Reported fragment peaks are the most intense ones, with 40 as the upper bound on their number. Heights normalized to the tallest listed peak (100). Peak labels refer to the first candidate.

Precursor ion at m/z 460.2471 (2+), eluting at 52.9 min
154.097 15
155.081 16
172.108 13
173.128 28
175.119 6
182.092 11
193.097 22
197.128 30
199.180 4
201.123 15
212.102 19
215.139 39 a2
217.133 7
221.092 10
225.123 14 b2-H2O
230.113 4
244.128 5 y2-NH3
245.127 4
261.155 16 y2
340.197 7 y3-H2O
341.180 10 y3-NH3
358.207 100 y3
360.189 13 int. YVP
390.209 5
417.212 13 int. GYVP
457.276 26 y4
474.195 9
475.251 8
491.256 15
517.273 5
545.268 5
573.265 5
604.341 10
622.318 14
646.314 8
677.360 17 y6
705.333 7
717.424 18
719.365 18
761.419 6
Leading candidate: ELGYVPNK
Chance of being right: 0.99
Mods: none
Monoisotopic mass: 918.4811 Da
Precursor error: -1.6 ppm
Share of listed intensity explained: 44%
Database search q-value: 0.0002
Protein: Transcriptional regulator, LacI family (SPO3684, Q5LM80)
Organism: Ruegeria pomeroyi
Order taken from the database: E1-L2, G3-Y4, N7-K8

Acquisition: Species in the dataset: Alteromonas macleodii and Ruegeria pomeroyi DSS-3. Conditions of this sample: strain: DSS-3; material: cells; medium: acetate. Digestion: trypsin. Source instrument: Orbitrap Fusion.